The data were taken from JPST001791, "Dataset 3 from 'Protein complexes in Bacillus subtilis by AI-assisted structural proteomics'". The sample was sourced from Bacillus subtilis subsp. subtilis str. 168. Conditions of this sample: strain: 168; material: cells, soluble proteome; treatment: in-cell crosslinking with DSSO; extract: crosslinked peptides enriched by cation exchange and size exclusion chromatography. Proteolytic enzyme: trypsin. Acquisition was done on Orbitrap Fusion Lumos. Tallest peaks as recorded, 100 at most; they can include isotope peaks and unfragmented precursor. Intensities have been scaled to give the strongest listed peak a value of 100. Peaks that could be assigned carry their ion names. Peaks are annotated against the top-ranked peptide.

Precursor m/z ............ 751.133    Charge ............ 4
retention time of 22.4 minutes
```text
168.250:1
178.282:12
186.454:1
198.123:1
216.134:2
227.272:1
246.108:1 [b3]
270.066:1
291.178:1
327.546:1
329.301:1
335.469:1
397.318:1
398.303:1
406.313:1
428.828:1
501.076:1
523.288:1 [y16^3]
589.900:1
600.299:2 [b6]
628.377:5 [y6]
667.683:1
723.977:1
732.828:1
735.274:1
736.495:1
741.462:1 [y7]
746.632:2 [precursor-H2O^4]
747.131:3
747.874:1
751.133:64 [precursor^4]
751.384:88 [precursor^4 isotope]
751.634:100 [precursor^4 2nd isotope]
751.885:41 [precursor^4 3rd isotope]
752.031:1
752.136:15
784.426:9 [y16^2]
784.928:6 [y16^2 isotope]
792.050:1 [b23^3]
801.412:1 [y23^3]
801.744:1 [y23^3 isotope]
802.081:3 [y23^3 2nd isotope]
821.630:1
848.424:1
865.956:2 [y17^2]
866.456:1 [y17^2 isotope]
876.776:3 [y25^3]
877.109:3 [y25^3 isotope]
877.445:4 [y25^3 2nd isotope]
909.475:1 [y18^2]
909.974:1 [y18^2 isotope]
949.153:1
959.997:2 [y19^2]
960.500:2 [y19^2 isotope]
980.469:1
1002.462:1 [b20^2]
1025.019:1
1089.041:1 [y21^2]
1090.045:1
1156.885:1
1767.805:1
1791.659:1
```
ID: SASKPEPKEETSYPASAAGDKEIPVTGVR
ID confidence: 0.90
PTMs: none
Theoretical neutral mass: 3000.5040 Da
Intensity explained: 85%
Bond coverage: 11 of 28
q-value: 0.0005
Order taken from the database: S1-S3, P5-E6, P7-K8, P14-D20, K21-E22, P24-R29